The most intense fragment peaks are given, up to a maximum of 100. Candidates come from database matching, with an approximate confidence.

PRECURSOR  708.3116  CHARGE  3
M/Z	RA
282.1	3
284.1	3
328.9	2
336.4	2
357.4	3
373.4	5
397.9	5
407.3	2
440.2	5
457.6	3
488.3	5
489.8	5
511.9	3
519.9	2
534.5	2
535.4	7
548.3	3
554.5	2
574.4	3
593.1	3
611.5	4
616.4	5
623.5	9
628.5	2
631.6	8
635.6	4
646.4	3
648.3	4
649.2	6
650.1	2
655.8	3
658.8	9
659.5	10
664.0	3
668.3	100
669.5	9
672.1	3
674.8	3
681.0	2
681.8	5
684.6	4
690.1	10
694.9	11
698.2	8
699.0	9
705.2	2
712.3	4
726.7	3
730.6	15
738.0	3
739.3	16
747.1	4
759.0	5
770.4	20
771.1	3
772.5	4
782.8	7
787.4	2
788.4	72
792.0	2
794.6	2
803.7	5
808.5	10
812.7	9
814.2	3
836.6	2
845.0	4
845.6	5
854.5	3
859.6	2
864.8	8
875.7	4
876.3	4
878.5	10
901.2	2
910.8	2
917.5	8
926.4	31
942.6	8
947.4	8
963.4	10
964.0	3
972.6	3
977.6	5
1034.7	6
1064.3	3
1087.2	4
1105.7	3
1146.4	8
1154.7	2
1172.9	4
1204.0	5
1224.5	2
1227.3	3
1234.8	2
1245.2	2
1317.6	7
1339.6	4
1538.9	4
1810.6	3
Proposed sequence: SQEATEAAPSC[+71.0371]VGDM[+15.9949]ADTPR
Reliability: high, 90%
Source protein: Septin-9 (SEPTIN9, Q9UHD8)
Location: 238-257
Taxon: Homo sapiens
Neutral mass: 2121.913 Da
Fragment matches: y3 (373.4); y4 (488.3); y8 (878.5); y9 (977.6); y12 2+ (668.3); y14 2+ (739.3); y16 2+ (854.5); b6 (646.4); b8 (788.4); b10 (972.6); b11 (1146.4); b12 2+ (623.5); b15 2+ (782.8); b18 2+ (926.4); y12-H2O 2+ (659.5); y13-H2O 2+ (694.9); y14-H2O 2+ (730.6); b8-H2O (770.4)

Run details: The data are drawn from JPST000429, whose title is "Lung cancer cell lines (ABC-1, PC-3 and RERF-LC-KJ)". Taxonomy: Homo sapiens. The digest was prepared with trypsin. Fragmentation: CID; instrument: LTQ Orbitrap. MS2 resolution: low (0.5 m/z tolerance).